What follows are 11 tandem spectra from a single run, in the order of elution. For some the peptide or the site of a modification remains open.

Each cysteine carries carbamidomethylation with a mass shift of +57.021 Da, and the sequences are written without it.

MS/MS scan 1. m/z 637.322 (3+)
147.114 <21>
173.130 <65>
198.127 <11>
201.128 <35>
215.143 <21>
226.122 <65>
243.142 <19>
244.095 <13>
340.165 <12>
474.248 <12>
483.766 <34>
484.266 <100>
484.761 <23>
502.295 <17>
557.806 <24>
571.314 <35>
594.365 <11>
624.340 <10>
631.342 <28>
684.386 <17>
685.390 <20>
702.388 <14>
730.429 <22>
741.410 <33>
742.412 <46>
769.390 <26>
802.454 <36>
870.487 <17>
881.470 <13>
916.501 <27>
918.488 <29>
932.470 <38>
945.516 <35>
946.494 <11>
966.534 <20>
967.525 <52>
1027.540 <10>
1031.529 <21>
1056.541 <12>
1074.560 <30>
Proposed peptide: (ac)-SDKPDMAEIEKFDKSK, very likely
Fragment ions:
* 147.114 = y1
* 624.340 = y5
* 769.390 = y13++
* 881.470 = y7

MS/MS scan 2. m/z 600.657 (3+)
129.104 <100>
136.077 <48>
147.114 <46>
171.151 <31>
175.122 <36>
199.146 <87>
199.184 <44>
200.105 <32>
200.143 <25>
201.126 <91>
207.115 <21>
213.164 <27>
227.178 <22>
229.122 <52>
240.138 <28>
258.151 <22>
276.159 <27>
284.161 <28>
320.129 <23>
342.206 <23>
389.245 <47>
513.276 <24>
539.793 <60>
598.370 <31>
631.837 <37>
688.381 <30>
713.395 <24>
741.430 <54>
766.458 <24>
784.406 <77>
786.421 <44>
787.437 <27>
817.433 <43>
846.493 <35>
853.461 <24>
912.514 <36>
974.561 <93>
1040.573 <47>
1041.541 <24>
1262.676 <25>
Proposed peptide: VEGFDLVQKPSYYVR, very likely
Fragment ions:
* 136.077 = imm(Y)
* 175.122 = y1
* 201.126 = a2
* 229.122 = b2
* 258.151 = a3
* 320.129 = internal GFD
* 784.406 = y6
* 786.421 = y13++
* 912.514 = y7
* 1040.573 = y8

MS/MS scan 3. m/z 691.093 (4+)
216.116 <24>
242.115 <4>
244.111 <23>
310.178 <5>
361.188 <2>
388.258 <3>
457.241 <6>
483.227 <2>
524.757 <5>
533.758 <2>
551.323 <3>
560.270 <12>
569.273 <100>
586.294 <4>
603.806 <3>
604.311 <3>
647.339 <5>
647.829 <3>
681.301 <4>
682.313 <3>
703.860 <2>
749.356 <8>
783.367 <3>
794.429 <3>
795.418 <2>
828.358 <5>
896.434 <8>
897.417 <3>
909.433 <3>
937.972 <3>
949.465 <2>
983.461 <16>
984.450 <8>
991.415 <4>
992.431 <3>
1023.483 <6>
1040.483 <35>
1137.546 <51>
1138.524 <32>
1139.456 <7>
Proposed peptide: NNHHLFTTTINLNSMNDGWYGALK, very likely
Fragment ions:
* 388.258 = y4
* 483.227 = b8++
* 524.757 = b9-H2O++
* 533.758 = b9++
* 551.323 = y5
* 703.860 = b12++
* 783.367 = y14-NH3++
* 794.429 = y7
* 909.433 = y8
* 949.465 = y17++
* 984.450 = b17++
* 1023.483 = y9

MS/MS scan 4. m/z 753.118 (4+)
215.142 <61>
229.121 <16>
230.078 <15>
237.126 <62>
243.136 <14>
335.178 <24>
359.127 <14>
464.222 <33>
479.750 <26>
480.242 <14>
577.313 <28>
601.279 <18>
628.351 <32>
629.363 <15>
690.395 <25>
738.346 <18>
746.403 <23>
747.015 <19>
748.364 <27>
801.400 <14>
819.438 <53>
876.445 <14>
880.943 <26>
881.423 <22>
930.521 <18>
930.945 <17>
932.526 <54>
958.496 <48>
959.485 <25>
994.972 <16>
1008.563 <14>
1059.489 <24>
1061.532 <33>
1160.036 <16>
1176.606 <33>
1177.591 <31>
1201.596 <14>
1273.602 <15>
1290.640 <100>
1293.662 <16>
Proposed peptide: TYQGLESLEEVCVYHSGVPIFHEGMK, very likely
Fragment ions:
* 237.126 = a2
* 335.178 = y3
* 464.222 = y4
* 479.750 = y8++
* 601.279 = y5
* 958.496 = y8
* 994.972 = y17++
* 1059.489 = y18++
* 1201.596 = y11
* 1273.602 = b22++

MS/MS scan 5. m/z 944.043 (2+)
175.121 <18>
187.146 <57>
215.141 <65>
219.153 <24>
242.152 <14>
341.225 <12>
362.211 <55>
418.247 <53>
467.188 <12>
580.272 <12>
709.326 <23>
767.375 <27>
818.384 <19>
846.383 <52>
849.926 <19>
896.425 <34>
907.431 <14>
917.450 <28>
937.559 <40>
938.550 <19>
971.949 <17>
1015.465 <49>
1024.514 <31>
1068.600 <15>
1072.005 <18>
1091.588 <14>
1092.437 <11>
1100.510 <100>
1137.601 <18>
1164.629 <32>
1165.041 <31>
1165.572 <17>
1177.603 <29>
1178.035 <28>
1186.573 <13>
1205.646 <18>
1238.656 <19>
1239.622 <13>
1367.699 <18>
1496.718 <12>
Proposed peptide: LQVVLEHMPVGPDAILR, very likely
Fragment ions:
* 175.121 = y1
* 242.152 = b2
* 341.225 = b3
* 937.559 = y9
* 1068.600 = y10
* 1205.646 = y11

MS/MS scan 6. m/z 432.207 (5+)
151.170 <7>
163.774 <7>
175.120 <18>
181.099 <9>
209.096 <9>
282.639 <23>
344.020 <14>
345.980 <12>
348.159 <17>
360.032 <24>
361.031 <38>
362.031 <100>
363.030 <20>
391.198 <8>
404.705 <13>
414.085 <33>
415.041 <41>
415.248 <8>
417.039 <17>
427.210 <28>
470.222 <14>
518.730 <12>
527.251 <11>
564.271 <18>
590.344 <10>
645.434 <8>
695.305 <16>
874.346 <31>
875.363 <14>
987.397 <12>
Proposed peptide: EPDCFKDIVNMLMHHDR, very likely
Fragment ions:
* 175.120 = y1
* 209.096 = b2-H2O
* 282.639 = y4++
* 348.159 = y5++
* 404.705 = y6++
* 427.210 = y3
* 470.222 = y7++
* 518.730 = y8-NH3++
* 527.251 = y8++
* 564.271 = y4
* 695.305 = y5
* 874.346 = b7-H2O

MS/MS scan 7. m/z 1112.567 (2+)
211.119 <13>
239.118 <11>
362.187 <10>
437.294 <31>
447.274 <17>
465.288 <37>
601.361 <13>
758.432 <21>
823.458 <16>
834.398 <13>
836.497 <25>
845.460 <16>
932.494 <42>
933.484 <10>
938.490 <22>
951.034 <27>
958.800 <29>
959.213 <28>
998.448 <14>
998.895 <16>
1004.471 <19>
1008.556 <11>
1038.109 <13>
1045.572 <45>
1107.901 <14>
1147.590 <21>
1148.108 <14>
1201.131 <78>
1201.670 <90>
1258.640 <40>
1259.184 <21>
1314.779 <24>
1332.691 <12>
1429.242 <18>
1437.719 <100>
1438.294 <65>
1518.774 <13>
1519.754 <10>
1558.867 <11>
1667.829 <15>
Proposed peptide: LNYDTVTFDGLHISLCDLK, toss-up; or GTLSQMSGELSKDGDLIVSMR, long shot
The evidence is split between these peptides.
Fragment ions (first sequence):
* 1518.774 = y13

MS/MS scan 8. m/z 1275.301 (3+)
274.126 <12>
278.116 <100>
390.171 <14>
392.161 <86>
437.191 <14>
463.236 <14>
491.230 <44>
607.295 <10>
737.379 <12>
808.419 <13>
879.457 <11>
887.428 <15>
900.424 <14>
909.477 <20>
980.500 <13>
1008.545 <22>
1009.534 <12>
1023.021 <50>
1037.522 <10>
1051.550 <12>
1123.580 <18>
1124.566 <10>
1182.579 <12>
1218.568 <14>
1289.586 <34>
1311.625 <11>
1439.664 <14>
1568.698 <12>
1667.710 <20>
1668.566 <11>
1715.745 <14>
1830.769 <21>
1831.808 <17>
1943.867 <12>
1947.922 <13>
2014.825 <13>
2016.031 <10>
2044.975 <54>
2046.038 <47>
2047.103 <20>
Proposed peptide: NYNVPYEPDSVVMAEAPPGVETDLIDVGFTDDVKK, toss-up
Fragment ions:
* 278.116 = b2
* 390.171 = internal PYE
* 392.161 = b3
* 463.236 = a4
* 491.230 = b4
* 909.477 = y8
* 1008.545 = y9
* 1123.580 = y10
Apparently also in the isolation window: LCYVALDFEQEMATAASSSSLEK [z=2] - b2 274.126, b3 437.191, b5 607.295, y7 737.379, y9 879.457, y10 980.500, y12 1182.579, y13 1311.625

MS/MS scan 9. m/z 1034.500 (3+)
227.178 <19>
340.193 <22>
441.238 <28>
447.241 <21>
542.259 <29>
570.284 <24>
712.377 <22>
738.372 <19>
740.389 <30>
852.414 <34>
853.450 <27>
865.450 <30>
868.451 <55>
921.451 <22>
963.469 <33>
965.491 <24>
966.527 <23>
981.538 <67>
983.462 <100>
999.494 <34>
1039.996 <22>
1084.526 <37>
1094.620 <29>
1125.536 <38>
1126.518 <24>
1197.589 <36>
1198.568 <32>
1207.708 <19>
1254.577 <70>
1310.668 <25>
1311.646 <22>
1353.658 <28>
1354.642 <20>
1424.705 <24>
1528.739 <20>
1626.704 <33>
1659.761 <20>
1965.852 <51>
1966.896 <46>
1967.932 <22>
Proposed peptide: NLQDNFQEDPIQMSMIIYSCLKEER, very likely
Fragment ions:
* 921.451 = y7
* 999.494 = y16++
* 1084.526 = y8
* 1197.589 = y9
* 1310.668 = y10
* 1424.705 = y11-NH3
* 1528.739 = y12
* 1659.761 = y13

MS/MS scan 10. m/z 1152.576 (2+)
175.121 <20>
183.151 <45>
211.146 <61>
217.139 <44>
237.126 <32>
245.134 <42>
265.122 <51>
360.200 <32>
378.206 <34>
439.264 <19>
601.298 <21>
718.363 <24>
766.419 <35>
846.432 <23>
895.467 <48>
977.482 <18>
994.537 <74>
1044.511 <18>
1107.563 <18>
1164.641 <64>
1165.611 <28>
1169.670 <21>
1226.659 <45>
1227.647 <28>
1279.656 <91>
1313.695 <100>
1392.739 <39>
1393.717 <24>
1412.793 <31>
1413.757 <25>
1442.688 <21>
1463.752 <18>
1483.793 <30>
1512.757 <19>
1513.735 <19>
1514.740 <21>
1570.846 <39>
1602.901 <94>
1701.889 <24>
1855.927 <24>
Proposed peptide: NLCSQMSAVSGPLLQWLEDR, very likely
Fragment ions:
* 175.121 = y1
* 718.363 = y5
* 846.432 = y6
* 1226.659 = y10
* 1313.695 = y11
* 1570.846 = y14
* 1701.889 = y15

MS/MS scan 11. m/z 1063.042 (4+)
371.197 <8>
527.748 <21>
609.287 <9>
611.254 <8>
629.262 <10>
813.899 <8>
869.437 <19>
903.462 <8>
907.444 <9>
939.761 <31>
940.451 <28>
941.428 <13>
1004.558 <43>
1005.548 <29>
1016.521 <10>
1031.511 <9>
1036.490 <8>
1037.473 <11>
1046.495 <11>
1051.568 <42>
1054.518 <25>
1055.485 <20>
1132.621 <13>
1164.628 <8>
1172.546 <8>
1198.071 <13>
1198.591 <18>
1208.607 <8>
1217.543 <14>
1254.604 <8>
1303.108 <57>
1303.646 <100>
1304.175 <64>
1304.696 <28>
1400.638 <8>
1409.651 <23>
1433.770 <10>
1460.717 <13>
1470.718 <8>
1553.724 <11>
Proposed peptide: QQEQDPTNLYISNLPLSMDEQELEGMLKPFGQVISTR, toss-up
Fragment ions:
* 611.254 = b5-H2O
* 629.262 = b5
* 1004.558 = y9
* 1031.511 = y18++
* 1037.473 = b9-NH3
* 1132.621 = y10
* 1198.071 = y21++
* 1217.543 = b10
* 1254.604 = y22++
* 1400.638 = b12-NH3
* 1433.770 = y13

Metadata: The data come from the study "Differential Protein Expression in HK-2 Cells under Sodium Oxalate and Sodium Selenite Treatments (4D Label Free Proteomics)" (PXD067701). Organism of origin: Homo sapiens. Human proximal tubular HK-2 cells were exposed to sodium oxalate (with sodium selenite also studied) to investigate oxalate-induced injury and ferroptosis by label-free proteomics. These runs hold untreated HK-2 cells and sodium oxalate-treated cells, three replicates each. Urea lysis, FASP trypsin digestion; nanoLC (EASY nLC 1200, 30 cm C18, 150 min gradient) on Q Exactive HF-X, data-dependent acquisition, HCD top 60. Conditions of this sample: strain: HK-2; material: cells. Enzyme: trypsin. The fragmentation method was HCD.